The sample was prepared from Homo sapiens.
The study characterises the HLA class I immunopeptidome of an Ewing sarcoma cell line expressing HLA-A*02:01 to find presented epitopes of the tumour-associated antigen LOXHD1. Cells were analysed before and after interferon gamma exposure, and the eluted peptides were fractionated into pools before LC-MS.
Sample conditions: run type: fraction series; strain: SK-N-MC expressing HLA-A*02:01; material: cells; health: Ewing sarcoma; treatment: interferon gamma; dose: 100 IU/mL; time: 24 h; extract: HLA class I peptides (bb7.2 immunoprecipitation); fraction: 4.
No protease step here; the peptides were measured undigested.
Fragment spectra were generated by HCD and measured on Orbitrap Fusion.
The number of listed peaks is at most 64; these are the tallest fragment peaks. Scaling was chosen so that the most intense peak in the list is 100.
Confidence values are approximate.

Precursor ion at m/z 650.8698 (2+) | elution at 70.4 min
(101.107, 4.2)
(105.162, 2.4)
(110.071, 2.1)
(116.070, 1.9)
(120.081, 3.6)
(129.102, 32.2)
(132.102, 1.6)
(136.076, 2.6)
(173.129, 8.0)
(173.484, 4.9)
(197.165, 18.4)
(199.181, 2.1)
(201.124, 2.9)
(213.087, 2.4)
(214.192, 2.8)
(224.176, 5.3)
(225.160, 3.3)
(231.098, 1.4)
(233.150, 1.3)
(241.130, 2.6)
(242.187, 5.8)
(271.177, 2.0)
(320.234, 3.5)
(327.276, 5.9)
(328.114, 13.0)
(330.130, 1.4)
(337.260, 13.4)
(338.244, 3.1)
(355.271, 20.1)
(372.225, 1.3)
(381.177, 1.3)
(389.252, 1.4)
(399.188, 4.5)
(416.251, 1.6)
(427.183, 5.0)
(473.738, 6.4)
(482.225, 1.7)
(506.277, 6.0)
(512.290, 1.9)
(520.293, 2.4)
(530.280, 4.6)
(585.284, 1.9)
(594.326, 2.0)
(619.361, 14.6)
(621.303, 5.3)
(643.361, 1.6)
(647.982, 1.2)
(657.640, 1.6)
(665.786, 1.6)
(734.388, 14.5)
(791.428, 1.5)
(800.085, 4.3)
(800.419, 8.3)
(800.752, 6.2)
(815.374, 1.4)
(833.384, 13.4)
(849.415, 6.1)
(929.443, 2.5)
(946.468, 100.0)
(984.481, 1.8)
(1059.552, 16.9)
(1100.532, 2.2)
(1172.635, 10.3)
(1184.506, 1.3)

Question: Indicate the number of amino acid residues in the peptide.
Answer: The peptide is 11 residues long.

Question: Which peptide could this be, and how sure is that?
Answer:
1. KLIPDDVMTRL (firm)

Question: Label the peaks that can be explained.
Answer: {"a1": 101.107, "y1": 132.102, "int(PD)": 213.087, "a2": 214.192, "b2-H2O": 224.176, "b2-NH3": 225.160, "b2": 242.187, "y2-NH3": 271.177, "a3": 327.276, "int(PDD)": 328.114, "int(DDV)": 330.130, "b3-H2O": 337.260, "b3-NH3": 338.244, "b3": 355.271, "y3-NH3": 372.225, "y3": 389.252, "int(PDDV)": 427.183, "y8^2+": 473.738, "y4": 520.293, "y9^2+": 530.280, "y5": 619.361, "y6": 734.388, "y7": 849.415, "y8-NH3": 929.443, "y8": 946.468, "y9": 1059.552, "y10": 1172.635}

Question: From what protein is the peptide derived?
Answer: GTP:AMP phosphotransferase AK3, mitochondrial (AK3, Q9UIJ7), residues 64 to 74.